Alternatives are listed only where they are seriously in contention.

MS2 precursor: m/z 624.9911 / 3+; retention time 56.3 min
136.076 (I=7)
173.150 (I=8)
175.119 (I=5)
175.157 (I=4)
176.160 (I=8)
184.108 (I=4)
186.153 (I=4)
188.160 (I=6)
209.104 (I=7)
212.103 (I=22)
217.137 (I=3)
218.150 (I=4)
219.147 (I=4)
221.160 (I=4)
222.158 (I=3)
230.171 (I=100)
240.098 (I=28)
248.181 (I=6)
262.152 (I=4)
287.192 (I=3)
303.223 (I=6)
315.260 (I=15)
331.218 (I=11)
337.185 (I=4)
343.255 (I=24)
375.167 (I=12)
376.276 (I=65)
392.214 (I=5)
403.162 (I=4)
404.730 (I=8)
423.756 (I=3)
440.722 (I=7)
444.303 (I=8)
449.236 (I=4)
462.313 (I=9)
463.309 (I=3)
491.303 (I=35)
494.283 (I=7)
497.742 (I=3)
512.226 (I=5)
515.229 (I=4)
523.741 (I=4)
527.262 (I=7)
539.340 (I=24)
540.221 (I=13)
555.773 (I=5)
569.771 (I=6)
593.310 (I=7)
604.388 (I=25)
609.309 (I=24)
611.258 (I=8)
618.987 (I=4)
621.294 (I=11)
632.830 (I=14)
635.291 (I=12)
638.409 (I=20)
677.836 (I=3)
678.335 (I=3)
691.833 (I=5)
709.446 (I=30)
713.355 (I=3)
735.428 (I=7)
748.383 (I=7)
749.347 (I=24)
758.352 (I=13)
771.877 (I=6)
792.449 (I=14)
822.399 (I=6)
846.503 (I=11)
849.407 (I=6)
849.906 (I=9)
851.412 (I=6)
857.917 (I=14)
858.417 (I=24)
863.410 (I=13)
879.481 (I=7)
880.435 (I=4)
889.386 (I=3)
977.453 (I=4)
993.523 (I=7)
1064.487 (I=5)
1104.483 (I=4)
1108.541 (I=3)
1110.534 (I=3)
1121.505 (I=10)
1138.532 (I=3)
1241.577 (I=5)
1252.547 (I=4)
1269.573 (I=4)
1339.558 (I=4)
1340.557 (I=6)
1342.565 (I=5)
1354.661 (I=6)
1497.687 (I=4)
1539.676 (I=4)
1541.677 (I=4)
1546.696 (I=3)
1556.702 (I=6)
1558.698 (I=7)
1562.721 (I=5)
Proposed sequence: [+229.1629]-TYDRDNSGMIDK[+229.1629] (0.99)
Mods: a TMT 6/10/11-plex tag on the N-terminus and a TMT 6/10/11-plex tag on K12
Molecular formula: C73[13C]8H131N19[15N]2O27S
Precursor mass error: +3.3 ppm
Matched intensity: 47%
Cleavages seen: 10 of 11
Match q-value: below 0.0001
Source protein: Programmed cell death protein 6 (Pdcd6, P12815)
Neutral mass: 1871.951 Da
Residues the ladder does not order: R4-D5
Fragment ions:
mz,ion
376.276,y1
491.303,y2
604.388,y3
735.428,y4
792.449,y5
879.481,y6
993.523,y7
632.830,y9^2
771.877,y11^2
331.218,b1
494.283,b2
609.309,b3
880.435,b5
440.722,b5^2
497.742,b6^2
1138.532,b8
569.771,b8^2
1269.573,b9
635.291,b9^2
691.833,b10^2
1497.687,b11
749.347,b11^2
748.383,b4-17
863.410,b5-17
977.453,b6-17
1064.487,b7-17
1121.505,b8-17
1252.547,b9-17
303.223,a1
1110.534,a8
1241.577,a9
618.987,parent-18^3
136.076,imm(Y)
230.171,intact tag

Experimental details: Sample origin: Mus musculus. Mouse model of Parkinson disease expressing A53T alpha-synuclein was compared with the same model carrying a mild mitochondrial protein import clogger (Ant1 mutant). Detergent-insoluble fractions of spinal cord were analysed by TMT proteomics to find co-aggregating mitochondrial proteins. Conditions of this sample: material: spinal cord, Triton X-100 insoluble fraction; extract: 0.5% Triton X-100 insoluble fraction. The digesting enzyme was trypsin. Acquisition instrument: Orbitrap Fusion Lumos.